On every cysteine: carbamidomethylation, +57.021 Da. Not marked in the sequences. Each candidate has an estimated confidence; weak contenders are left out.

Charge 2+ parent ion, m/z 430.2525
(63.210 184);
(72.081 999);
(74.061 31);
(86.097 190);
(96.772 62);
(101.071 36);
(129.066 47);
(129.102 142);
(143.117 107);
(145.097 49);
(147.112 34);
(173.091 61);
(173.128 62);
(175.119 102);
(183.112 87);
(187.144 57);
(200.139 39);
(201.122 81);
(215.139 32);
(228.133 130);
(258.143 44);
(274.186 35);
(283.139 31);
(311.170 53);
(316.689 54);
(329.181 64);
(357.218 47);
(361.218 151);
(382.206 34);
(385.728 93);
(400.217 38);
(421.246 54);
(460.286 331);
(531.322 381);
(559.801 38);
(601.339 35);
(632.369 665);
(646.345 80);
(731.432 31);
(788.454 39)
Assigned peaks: y1 175.12; y2 274.19; y3 361.22; y4 460.29; y5 531.32; y6 632.37; y6++ 316.69; y7 731.43; y8 788.45; b2 129.07; b3 228.13; b4 329.18; b5 400.22; y7-H2O++ 357.22; y8-H2O++ 385.73; b4-H2O 311.17; b5-H2O 382.21; a2 101.07; a3 200.14; precursor-H2O++ 421.25; int TA-CO 145.10; int TA 173.09; int VT-CO 173.13; int VT-H2O 183.11; int VT 201.12; int GVT 258.14; Imm-V 72.08; Imm-T 74.06
Peptide matches:
- AGVTAVSVR (prob. 99%)
Share of listed intensity explained: 79%; Cleavages seen: 8 of 8; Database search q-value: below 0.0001

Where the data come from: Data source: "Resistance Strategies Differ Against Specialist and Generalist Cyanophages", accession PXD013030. Sample details: organism: Synechococcus; treatment: cyanophage infection. The peptides come from proteins digested with trypsin. Mass spectrometer: Q Exactive. Fragmentation method: HCD.